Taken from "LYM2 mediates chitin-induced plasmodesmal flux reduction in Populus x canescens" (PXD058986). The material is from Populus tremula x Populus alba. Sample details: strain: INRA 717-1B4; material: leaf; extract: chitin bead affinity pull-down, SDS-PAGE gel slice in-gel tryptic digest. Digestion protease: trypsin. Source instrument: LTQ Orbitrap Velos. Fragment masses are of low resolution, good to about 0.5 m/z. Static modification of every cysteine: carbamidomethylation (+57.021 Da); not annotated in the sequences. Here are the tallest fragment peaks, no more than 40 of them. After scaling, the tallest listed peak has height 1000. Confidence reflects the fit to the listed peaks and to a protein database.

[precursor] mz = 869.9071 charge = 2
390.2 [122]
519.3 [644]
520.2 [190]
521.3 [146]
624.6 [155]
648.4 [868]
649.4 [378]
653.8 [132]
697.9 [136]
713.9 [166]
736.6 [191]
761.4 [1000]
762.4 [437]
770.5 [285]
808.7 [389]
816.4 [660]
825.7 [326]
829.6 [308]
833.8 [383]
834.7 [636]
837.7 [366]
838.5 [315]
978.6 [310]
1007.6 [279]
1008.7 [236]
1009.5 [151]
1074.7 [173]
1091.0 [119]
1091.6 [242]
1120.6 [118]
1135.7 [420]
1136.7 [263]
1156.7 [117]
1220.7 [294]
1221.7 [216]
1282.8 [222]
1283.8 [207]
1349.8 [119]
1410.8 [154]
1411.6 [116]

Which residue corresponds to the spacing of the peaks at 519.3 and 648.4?
For a gap of 129.1, the match is glutamate (E), with residue mass 129.0.

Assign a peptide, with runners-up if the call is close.
AQEQFQM[Oxidation]VLEEQSR, 99%

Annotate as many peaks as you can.
390.2 y3
519.3 y4
520.2 y4 isotope
648.4 y5
649.4 y5 isotope
761.4 y6
762.4 y6 isotope
770.5 y12 2+
834.7 y13 2+
978.6 b8
1007.6 y8
1074.7 b9-NH3
1091.6 b9
1135.7 y9
1136.7 y9 isotope
1220.7 b10
1221.7 b10 isotope
1282.8 y10
1283.8 y10 isotope
1349.8 b11
1410.8 y11
1411.6 y11 isotope

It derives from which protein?
Uncharacterized protein (POPTR_008G100600v4, A0ACC0SKU4, Populus trichocarpa), residues 640 to 653; number of other genes with the same peptide: 3.